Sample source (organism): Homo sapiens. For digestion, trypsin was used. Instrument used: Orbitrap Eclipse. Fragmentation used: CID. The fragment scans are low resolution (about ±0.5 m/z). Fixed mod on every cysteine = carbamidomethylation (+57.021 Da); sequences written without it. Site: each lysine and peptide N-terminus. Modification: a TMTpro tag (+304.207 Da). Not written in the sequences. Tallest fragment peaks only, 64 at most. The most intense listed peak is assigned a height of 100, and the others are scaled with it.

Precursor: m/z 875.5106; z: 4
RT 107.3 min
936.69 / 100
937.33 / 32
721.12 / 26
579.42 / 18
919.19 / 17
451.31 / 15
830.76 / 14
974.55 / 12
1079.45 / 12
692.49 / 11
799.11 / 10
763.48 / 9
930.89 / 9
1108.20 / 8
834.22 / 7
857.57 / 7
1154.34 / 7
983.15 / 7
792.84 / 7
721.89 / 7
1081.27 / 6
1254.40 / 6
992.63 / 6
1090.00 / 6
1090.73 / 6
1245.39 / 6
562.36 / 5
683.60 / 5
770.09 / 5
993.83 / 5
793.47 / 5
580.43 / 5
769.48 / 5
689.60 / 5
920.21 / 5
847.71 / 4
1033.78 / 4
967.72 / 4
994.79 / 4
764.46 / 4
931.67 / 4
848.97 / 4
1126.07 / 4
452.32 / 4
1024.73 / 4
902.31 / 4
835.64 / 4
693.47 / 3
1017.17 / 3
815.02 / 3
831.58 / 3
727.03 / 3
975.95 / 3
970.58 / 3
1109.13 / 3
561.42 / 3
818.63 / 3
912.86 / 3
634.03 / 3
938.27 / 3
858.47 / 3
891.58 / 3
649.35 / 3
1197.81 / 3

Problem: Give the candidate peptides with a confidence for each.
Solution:
1. TKEEVAGTLEAVQTIQSITQALQK, 99%

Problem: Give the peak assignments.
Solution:
m/z 451.31: y1
m/z 579.42: y2
m/z 692.49: y3
m/z 763.48: y4
m/z 891.58: y5
m/z 992.63: y6
m/z 967.72: b3
m/z 919.19: b12^2
m/z 983.15: b13^2
m/z 1197.81: b17^2
m/z 561.42: y2-H2O
m/z 562.36: y2-NH3
m/z 452.32: y1 isotope
m/z 580.43: y2 isotope
m/z 693.47: y3 isotope
m/z 764.46: y4 isotope

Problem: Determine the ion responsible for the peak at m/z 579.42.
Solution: At m/z 579.42: y2, corresponding to the last 2 residues (QK), charge 1+.

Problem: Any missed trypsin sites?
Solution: Missed after K2; count 1.

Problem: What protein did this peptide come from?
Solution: F-BAR domain only protein 2 (FCHO2, Q0JRZ9), residues 115 to 138.

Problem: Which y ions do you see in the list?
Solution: y1, y2, y3, y4, y5 and y6.